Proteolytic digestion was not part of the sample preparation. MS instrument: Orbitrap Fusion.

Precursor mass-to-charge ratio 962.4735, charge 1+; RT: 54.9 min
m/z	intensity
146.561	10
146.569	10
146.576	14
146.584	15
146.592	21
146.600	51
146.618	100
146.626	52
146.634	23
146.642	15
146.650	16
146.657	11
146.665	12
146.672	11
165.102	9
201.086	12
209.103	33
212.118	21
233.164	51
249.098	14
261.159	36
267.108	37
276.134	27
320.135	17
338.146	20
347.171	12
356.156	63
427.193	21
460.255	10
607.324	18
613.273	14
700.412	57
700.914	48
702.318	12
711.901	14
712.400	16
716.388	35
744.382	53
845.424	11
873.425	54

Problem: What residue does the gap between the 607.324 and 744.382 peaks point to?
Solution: The interval measures 137.058 and matches histidine (H), residue mass 137.059.

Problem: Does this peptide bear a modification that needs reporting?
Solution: Modifications to report: none.

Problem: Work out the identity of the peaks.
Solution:
- y_3 +HEA, 356.156
- y_4 +A, 427.193
- y_6 +FQ, 702.318
- b_2 +FL, 261.159
- b_5 +FQA, 607.324
- b_6 +H, 744.382
- b_7 +E, 873.425
- y_2-H2O, 201.086
- y_3-H2O, 338.146
- a_2, 233.164
- a_6, 716.388
- a_7, 845.424
- int. FQA, 347.171
- int. LFQA, 460.255

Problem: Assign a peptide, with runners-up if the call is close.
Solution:
* FLFQAHEA | 0.99

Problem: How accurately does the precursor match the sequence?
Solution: Compared with the calculated m/z (962.4730), the error amounts to +0.5 ppm.

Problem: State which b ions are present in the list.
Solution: b2, b5, b6 and b7.

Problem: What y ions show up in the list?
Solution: y3, y4 and y6.